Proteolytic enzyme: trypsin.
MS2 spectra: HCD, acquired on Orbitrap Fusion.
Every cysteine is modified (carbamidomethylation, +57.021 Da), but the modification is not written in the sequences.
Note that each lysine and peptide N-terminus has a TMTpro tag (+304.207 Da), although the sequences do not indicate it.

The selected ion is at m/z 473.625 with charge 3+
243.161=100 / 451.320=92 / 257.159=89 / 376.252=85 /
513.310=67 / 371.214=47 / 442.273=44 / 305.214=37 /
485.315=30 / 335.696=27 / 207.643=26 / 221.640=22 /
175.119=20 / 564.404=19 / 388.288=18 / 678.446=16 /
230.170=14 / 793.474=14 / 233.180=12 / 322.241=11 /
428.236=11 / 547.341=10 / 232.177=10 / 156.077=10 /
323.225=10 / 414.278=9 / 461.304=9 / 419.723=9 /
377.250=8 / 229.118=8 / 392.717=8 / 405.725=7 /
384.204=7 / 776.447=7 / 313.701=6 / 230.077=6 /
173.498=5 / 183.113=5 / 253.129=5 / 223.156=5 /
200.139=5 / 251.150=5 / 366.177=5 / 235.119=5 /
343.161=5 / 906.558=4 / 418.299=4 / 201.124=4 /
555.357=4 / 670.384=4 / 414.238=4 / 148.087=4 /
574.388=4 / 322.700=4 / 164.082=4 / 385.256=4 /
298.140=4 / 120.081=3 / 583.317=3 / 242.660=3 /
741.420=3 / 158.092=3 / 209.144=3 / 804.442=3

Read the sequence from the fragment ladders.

With a charge of 3+, the precursor at m/z 473.625 amounts to 1417.853 Da as a neutral molecule.

For the y series, read from the C-terminus and start from water plus a proton (19.018):
y1 451.320: +432.302 = K(+304.21)
y2 564.404: +113.084 = L/I
y3 678.446: +114.042 = N
y4 793.474: +115.028 = D
y5 906.558: +113.084 = L/I
Going from the last y ion to the whole peptide (MH+): 512.30 = possibly A + H, after taking off the terminal +304.21 (order not shown)

b series (read from the N-terminus; start 1.007, a proton):
b1 376.252: +375.245 = A with the terminal +304.21
b2 513.310: +137.058 = H
b4 741.420: +228.110 = possibly D + L/I, or E + V, or M + P (order not shown)
Delta (MH+ - H2O - last b): 659.43 = residues left unassigned

AHLDNLK matches; calculated mass 1417.854 Da. The ladders do not distinguish L from I.

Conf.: 99%
Fragment annotation: LD-CO internal (201.124); HL-CO internal (223.156); LD internal (229.118); DN internal (230.077); HL internal (251.150); b_2^2 (257.159); tag ion (305.214); b_3^2 (313.701); LDN internal (343.161); HLD internal (366.177); b_4^2 (371.214); b_1 (376.252); b_5-NH3^2 (419.723); b_5^2 (428.236); y_1 (451.320); a_2 (485.315); b_2 (513.310); y_2 (564.404); y_3 (678.446); b_4 (741.420); y_4-NH3 (776.447); y_4 (793.474); y_5 (906.558)